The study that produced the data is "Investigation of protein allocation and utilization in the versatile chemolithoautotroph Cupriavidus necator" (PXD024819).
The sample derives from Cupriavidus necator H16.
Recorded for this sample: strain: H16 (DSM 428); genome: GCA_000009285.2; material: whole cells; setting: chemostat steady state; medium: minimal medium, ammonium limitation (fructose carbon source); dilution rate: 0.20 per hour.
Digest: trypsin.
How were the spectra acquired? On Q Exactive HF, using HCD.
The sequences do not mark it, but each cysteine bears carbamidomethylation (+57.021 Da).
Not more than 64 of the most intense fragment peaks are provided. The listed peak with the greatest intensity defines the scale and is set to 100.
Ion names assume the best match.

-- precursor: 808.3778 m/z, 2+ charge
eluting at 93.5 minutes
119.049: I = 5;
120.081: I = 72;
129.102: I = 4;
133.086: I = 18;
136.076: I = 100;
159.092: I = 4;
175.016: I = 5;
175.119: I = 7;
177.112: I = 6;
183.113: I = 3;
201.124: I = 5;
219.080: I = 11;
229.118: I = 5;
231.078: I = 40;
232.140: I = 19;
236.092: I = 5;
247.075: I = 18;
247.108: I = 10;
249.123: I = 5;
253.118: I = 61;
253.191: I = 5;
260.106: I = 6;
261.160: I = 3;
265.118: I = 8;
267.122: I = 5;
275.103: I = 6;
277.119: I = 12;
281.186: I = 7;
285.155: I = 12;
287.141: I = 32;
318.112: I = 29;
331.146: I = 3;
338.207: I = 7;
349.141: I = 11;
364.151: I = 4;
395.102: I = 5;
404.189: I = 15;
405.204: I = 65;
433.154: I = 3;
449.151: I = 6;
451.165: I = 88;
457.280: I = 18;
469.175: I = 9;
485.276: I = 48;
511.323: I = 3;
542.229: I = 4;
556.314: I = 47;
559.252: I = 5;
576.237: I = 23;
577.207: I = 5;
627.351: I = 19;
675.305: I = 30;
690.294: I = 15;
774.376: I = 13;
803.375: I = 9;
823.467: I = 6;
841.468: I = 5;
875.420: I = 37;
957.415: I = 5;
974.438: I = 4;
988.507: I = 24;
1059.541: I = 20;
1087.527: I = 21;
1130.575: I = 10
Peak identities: imm. F 120.081 | imm. Y 136.076 | a2 219.080 | b2 247.075 | y2 253.118 | int LGN 285.155 | b3 318.112 | int AMQ 331.146 | y3-18 364.151 | b4 449.151 | b5 577.207 | b6 690.294 | b7 803.375 | b9-17 957.415 | b9 974.438 | b10 1087.527
Possible peptides: {"DMAMQLLGNLFEYA": "99%"}
Molecular formula: C72H110N16O22S2
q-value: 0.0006
Protein: Threonine synthase (thrC, Q0K9F9)
Protein's organism: Cupriavidus necator
Measured neutral mass: 1614.741 Da
Stretches of unproven order: D1-M2, G8-N9, F11-E12, Y13-A14